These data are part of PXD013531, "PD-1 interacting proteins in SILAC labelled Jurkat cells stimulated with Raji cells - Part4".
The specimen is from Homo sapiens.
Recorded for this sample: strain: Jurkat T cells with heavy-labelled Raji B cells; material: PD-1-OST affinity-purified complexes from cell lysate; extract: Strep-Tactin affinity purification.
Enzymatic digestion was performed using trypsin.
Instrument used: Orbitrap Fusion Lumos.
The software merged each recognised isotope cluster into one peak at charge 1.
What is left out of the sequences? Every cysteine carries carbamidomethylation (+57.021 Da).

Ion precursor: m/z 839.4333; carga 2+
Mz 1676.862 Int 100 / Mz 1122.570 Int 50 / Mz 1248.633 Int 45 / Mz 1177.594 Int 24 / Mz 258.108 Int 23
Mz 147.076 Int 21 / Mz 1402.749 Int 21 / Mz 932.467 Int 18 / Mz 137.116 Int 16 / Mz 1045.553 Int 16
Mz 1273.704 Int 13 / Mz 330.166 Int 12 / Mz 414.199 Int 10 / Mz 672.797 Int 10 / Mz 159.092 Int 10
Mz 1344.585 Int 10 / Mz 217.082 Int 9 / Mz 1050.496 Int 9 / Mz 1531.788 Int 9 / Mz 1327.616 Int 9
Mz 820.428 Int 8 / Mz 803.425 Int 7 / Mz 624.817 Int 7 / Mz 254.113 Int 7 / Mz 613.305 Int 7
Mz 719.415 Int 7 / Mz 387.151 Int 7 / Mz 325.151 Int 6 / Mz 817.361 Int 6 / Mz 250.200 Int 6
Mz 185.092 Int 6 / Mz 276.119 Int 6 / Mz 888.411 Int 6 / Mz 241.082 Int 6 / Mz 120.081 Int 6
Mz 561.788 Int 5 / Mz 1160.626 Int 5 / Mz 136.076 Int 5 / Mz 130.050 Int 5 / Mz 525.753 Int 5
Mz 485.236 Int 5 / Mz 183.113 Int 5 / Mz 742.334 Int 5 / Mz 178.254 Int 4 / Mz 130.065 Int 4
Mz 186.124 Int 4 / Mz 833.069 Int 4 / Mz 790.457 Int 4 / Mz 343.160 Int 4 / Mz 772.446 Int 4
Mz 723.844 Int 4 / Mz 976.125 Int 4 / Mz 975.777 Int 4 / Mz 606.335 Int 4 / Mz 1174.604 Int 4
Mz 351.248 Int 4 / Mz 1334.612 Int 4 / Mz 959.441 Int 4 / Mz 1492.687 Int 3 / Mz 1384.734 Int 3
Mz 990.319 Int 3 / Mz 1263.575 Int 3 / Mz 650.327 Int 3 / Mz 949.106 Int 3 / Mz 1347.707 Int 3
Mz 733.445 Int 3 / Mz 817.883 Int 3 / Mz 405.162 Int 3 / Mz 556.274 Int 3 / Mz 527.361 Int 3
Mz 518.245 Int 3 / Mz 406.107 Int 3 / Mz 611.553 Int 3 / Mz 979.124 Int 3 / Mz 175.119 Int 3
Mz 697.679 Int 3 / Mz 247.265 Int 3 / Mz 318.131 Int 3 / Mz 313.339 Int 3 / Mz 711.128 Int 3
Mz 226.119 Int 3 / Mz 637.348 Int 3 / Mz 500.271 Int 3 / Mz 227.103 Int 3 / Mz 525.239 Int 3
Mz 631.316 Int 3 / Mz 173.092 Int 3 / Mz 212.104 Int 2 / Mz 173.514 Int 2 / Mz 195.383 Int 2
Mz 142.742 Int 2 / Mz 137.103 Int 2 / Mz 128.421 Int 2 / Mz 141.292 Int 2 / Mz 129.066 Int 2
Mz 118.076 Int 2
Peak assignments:
* 147.076 = y1
* 276.119 = y2
* 405.162 = y3
* 518.245 = y4
* 888.411 = y7
* 959.441 = y8
* 1327.616 = y12
* 250.200 = b2
* 351.248 = b3
* 719.415 = b7
* 790.457 = b8
* 1160.626 = b11
* 1273.704 = b12
* 1402.749 = b13
* 1531.788 = b14
* 129.066 = y1-H2O
* 130.050 = y1-NH3
* 258.108 = y2-H2O
* 387.151 = y3-H2O
* 772.446 = b8-H2O
* 1384.734 = b13-H2O
* 343.160 = int(GVDA)
* 159.092 = immonium W
Hits:
  LK[Label:13C(6)15N(2)]TPGVDAPSWLEEQ [0.99]
Modifications: a heavy SILAC label on K2
Calculated monoisotopic mass: 1676.8501 Da
Cleavages seen: 8 of 14